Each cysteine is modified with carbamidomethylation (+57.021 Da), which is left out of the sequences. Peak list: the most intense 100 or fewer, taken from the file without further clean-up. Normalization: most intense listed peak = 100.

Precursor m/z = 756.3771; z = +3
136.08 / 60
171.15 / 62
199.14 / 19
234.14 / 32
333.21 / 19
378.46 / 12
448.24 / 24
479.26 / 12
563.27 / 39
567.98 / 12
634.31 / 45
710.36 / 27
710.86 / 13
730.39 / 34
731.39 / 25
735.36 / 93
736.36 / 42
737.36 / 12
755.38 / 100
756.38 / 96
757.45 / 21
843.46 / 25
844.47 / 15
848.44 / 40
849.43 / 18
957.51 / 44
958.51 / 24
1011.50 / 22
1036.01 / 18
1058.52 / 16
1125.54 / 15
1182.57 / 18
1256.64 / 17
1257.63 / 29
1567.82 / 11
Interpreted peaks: [(234.14, "y(2)"), (333.21, "y(3)"), (448.24, "y(4)"), (563.27, "y(5)"), (634.31, "y(6)"), (735.36, "y(7)"), (848.44, "y(8)"), (1011.50, "y(9)"), (1125.54, "y(10)"), (1182.57, "y(11)"), (199.14, "b(2)"), (730.39, "b(6)"), (843.46, "b(7)"), (957.51, "b(8)"), (479.26, "b(8)++"), (1256.64, "b(11)"), (710.36, "b(12)++"), (171.15, "a(2)"), (756.38, "precursor+++"), (136.08, "Y immonium"), (710.86, "b(12)++ 13C"), (731.39, "b(6) 13C"), (736.36, "y(7) 13C"), (737.36, "y(7) 13C2"), (958.51, "b(8) 13C")]
Peptide: VVYRPDINQGNYLTAN[Deamidated]DVSK (prob. 0.90)
Modifications: deamidation on N16; Theoretical neutral mass: 2266.1230 Da; Matched intensity: 77%; Cleavages seen: 14 of 19; From protein: Outer membrane protein assembly factor BamE (bamE, P0A937); Protein's organism: Escherichia coli; Order taken from the database: Y3-D6, S19-K20

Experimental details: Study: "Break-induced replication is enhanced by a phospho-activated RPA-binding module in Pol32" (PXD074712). The study's record names Escherichia coli and Saccharomyces cerevisiae. The sample: material: recombinant Trx-Pol32 RBM (aa 248-264) fusion protein expressed in E. coli; treatment: in vitro kinase reaction with TAP-tagged Cka2. The digest was prepared with trypsin. Recorded with HCD fragmentation (instrument: Orbitrap Exploris 480).